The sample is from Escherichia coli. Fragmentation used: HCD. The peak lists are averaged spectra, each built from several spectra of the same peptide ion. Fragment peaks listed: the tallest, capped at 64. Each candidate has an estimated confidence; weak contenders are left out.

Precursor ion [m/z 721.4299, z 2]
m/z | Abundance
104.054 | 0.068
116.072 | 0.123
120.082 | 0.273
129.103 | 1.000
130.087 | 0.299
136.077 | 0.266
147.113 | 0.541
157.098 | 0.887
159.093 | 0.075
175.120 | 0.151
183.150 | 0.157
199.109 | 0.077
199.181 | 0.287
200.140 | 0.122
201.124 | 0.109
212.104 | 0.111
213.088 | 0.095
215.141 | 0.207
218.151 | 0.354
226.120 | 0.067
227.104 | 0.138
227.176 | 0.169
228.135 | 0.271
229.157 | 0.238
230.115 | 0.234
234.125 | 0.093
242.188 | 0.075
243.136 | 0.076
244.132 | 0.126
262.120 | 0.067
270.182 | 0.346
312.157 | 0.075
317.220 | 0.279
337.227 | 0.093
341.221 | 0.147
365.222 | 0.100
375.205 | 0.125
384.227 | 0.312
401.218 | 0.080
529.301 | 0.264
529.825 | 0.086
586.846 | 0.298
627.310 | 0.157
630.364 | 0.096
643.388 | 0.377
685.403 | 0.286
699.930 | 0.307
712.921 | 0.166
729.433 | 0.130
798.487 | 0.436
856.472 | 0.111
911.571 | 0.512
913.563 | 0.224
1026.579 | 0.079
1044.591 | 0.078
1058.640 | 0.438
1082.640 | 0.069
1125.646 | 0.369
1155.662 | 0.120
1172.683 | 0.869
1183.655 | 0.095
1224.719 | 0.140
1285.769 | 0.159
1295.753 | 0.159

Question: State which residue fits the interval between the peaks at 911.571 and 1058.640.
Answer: For a gap of 147.069, the match is phenylalanine (F), with residue mass 147.068.

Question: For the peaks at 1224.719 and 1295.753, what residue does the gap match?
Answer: The difference is 71.034, which corresponds to alanine (A), residue mass 71.037.

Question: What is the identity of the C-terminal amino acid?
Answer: Lysine, symbol K.

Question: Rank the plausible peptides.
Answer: (carb)-LINFLLRPDVAK (very high)

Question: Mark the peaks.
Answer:
mz,ion
120.082,Imm-F
129.103,a1+
130.087,y1-NH3+
147.113,y1+
157.098,b1+
199.181,internal LL-CO
200.140,y2-H2O+
201.124,y2-NH3+
213.088,internal PD
218.151,y2+
227.176,internal LL
228.135,internal IN
234.125,internal NF-CO
242.188,a2+
262.120,internal NF
270.182,b2+
312.157,internal PDV
317.220,y3+
375.205,internal INF
384.227,b3+
529.301,y5+
529.825,y9++
586.846,y10++
643.388,y11++
685.403,y6+
712.921,prec-NH3++
798.487,y7+
911.571,y8+
913.563,b7+
1058.640,y9+
1125.646,b9+
1155.662,y10-NH3+
1172.683,y10+
1224.719,b10+
1285.769,y11+
1295.753,b11+

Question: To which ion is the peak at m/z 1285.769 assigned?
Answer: The peak at m/z 1285.769 is y11+: the last 11 residues (INFLLRPDVAK), charge 1+.

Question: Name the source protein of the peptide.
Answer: Spermidine/putrescine-binding periplasmic protein (potD, P0AFK9), residues 274 to 285.

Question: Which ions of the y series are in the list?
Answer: y1, y2, y3, y5, y6, y7, y8, y9, y10 and y11.

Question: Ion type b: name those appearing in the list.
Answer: b1, b2, b3, b7, b9, b10 and b11.